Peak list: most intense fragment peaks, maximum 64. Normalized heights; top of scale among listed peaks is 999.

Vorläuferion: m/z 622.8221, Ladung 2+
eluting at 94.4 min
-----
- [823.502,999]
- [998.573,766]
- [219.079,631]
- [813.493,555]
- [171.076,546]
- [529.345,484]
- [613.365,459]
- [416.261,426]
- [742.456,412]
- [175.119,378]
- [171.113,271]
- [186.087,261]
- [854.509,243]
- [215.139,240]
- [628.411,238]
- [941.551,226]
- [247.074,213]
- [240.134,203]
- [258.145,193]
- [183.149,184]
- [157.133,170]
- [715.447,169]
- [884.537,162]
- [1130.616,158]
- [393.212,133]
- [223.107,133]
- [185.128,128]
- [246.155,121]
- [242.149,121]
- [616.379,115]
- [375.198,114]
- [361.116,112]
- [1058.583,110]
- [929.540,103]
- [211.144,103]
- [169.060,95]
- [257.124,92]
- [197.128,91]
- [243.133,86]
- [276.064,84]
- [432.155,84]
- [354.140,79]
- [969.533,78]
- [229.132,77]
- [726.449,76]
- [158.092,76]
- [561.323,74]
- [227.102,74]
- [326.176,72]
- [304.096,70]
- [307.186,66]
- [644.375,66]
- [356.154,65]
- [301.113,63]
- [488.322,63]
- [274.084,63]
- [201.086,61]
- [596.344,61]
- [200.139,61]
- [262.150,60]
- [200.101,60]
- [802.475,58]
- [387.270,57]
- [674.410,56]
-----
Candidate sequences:
1. DMGGAANVLGLAR: 0.99
Modified residues: none | Chemical formula: C51H89N17O17S | Share of listed intensity explained: 51% | Bond coverage: 10 of 12 | Source protein: Cytosol aminopeptidase family protein (SPO3717, Q5LM47) | Taxon: Ruegeria pomeroyi | Order taken from the database: D1-M2, G10-L11
Assigned peaks: 175.119 -> y1, 246.155 -> y2, 416.261 -> y4, 529.345 -> y5, 628.411 -> y6, 742.456 -> y7, 813.493 -> y8, 884.537 -> y9, 941.551 -> y10, 998.573 -> y11, 247.074 -> b2, 304.096 -> b3, 361.116 -> b4, 432.155 -> b5, 158.092 -> y1-NH3, 229.132 -> y2-NH3, 219.079 -> a2, 157.133 -> int(LA-CO), 171.113 -> int(LG), 185.128 -> int(LA), 186.087 -> int(AN), 200.101 -> int(GAA), 242.149 -> int(GLA), 257.124 -> int(AAN)

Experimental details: The study covers Alteromonas macleodii and Ruegeria pomeroyi DSS-3. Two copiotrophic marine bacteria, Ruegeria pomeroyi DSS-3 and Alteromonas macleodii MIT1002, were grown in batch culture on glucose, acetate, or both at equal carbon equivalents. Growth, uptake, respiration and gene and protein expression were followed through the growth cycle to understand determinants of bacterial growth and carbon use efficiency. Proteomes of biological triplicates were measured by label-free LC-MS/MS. Sample details: strain: DSS-3; material: cells; medium: acetate. The protein sample was treated with trypsin for digestion. Source instrument: Orbitrap Fusion.